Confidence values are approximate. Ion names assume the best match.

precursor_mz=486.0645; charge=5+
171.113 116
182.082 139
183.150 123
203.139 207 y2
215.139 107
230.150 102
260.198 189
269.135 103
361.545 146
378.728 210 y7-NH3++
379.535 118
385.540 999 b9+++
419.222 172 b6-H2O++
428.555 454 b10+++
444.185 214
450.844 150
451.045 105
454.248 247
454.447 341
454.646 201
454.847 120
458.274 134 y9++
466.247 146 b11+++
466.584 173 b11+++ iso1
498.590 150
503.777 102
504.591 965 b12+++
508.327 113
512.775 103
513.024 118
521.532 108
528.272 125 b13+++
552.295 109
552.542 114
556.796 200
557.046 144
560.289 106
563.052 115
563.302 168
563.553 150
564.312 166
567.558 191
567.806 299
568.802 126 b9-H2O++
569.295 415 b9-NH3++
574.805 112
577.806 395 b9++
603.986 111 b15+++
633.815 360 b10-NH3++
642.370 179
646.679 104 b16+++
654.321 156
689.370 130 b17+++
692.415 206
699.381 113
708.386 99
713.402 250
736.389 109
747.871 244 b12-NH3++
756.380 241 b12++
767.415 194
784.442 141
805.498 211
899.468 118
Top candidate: ERERQRLADELDAARKQTGAL (confidence 90%)
Precursor error: +3.1 ppm
Cleavages seen: 9 of 20
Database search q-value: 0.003
Observed mass: 2425.286 Da
Order not shown by the fragments: E1-D9, A14-R15, T18-G19, A20-L21

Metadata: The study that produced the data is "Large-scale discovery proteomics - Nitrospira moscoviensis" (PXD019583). The sample under study is from Nitrospira moscoviensis. Experimental condition: strain: M-1; genome: NZ_CP011801.1; material: cells; medium: NOB mineral salts medium with nitrite; setting: membrane bioreactor, steady state; extract: membrane protein fraction (DDM solubilised). The protease used was chymotrypsin. For these measurements the instrument was Q Exactive.